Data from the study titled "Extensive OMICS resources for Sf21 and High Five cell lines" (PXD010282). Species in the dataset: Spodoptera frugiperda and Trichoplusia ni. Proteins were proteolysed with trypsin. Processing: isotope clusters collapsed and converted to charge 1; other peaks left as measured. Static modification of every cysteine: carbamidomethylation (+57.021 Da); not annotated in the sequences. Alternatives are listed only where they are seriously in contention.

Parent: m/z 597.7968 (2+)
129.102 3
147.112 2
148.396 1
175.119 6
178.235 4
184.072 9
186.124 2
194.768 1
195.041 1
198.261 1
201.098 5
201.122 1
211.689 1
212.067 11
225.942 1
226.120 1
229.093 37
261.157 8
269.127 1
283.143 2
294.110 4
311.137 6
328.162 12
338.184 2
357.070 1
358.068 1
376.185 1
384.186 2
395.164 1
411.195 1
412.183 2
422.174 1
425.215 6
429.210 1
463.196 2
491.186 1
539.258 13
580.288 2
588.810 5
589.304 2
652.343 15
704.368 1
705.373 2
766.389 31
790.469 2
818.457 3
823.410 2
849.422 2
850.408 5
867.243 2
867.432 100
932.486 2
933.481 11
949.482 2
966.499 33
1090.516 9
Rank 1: NNVTNLNSYR
Confidence in the match: very high, 99%
Lower-ranked matches: none found
Theoretical neutral mass: 1193.5789 Da; Matched intensity: 75%; Bond coverage: 8 of 9; Specificity: one end was not made by the enzyme; Order taken from the database: none
Fragment assignments: y1 175.119, y2 338.184, y3 425.215, y4 539.258, y5 652.343, y6 766.389, y7 867.432, y8 966.499, b2 229.093, b3 328.162, b4 429.210, y7-H2O 849.422, y7-NH3 850.408, y8-NH3 949.482, b2-NH3 212.067, b3-NH3 311.137, b4-H2O 411.195, b4-NH3 412.183, a2 201.098, internal VT 201.122